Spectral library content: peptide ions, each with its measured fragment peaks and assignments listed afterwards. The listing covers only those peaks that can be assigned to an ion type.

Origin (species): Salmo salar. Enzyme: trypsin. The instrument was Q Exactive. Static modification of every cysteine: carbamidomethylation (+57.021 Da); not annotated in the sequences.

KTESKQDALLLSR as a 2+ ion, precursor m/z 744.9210
175.118:22 y1
216.133:15 int SK
230.149:5 b2
262.150:19 y2
358.206:6 y3-NH3
375.233:22 y3
428.212:5 b4-H2O
488.312:26 y4
574.318:23 b5
601.399:22 y5
621.836:19 y11-NH3++
630.351:13 y11++
671.866:7 y12-H2O++
680.871:42 y12++
736.415:43 precursor-NH3++
787.466:54 y7
817.398:5 b7
898.502:22 y8-NH3
915.523:100 y8
1001.523:5 b9
1043.618:38 y9
1114.607:7 b10
1130.651:55 y10
1241.683:6 y11-H2O
1259.682:30 y11
1360.732:28 y12
Confidence in the match: 99%

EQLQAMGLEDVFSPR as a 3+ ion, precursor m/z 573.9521
240.098:16 b2-H2O
255.145:21 y2-NH3
272.172:14 y2
353.182:21 b3-H2O
359.203:31 y3
370.206:5 int QLQ
415.181:3 int GLED
481.240:10 b4-H2O
488.256:6 y4-H2O
499.248:4 b4
506.272:100 y4
552.278:22 b5-H2O
570.288:11 b5
605.342:34 y5
720.366:50 y6
758.355:5 b7
831.403:6 y7-H2O
849.403:25 y7
945.463:5 y8-NH3
1019.520:13 y9
Confidence in the match: 99%